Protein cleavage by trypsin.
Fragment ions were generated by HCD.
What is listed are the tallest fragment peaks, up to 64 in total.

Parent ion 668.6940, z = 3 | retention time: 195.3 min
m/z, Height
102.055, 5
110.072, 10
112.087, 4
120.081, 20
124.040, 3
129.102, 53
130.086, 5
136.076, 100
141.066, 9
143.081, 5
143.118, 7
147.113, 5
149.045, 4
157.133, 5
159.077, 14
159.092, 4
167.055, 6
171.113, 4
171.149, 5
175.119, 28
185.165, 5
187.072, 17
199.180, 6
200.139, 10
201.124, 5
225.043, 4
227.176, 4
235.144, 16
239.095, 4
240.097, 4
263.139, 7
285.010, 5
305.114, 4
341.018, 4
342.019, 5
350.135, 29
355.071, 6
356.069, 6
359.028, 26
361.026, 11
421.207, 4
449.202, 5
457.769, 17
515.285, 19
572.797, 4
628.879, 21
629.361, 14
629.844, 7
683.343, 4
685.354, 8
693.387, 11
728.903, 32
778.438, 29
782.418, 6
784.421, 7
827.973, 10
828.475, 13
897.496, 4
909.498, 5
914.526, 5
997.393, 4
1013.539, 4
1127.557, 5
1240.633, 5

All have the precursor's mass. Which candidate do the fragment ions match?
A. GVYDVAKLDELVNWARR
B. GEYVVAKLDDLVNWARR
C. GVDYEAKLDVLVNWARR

Answer: B

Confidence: very high
Fragment ions:
102.055	imm(E)
112.087	imm(R-NH3)
136.076	imm(Y)
143.118	internal VA-CO
159.077	a2
159.092	imm(W)
171.113	internal VA
175.119	y1
187.072	b2
200.139	internal AK
235.144	internal YV-CO
263.139	internal YV
350.135	b3
421.207	a4
449.202	b4
457.769	y7(2+)
515.285	y8(2+)
572.797	y9(2+)
685.354	y5-NH3
693.387	y11(2+)
728.903	y12(2+)
778.438	y13(2+)
784.421	y6-NH3
827.973	y14(2+)
828.475	y14(2+) iso1
897.496	y7-NH3
909.498	y15(2+)
914.526	y7
1127.557	y9-NH3
1240.633	y10-NH3